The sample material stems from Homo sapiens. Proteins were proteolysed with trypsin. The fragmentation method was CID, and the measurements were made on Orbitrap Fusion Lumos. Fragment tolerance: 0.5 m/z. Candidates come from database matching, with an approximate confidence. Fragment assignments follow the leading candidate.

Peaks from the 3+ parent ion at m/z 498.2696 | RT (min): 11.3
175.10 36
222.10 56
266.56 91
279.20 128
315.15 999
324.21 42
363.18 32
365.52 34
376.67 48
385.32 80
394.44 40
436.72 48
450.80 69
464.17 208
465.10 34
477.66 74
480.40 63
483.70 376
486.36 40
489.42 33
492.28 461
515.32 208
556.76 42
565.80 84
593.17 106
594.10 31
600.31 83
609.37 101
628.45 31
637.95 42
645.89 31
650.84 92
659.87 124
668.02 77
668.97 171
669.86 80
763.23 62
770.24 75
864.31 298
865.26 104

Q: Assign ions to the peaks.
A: 175.10 -> y1, 363.18 -> y3, 464.17 -> y4, 593.17 -> y5, 763.23 -> y7, 864.31 -> y8, 222.10 -> b2²⁺, 315.15 -> b4²⁺, 450.80 -> b7²⁺, 515.32 -> b8²⁺, 565.80 -> b9²⁺, 609.37 -> b10²⁺, 659.87 -> b11²⁺, 556.76 -> b9-H2O²⁺, 600.31 -> b10-H2O²⁺, 650.84 -> b11-H2O²⁺, 486.36 -> a3, 492.28 -> p-H2O³⁺, 465.10 -> y4 iso1, 594.10 -> y5 iso1, 865.26 -> y8 iso1

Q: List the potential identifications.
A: [+229.1629]-GRADTGLETSTR
Reliability: high, 99%

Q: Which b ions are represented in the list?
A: b2, b4, b7, b8, b9, b10 and b11.

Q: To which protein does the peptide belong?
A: Double-strand break repair protein MRE11 (MRE11, P49959), residues 593 to 604.

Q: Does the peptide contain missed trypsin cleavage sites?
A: Missed sites: 1, after R2.

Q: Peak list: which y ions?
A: y1, y3, y4, y5, y7 and y8.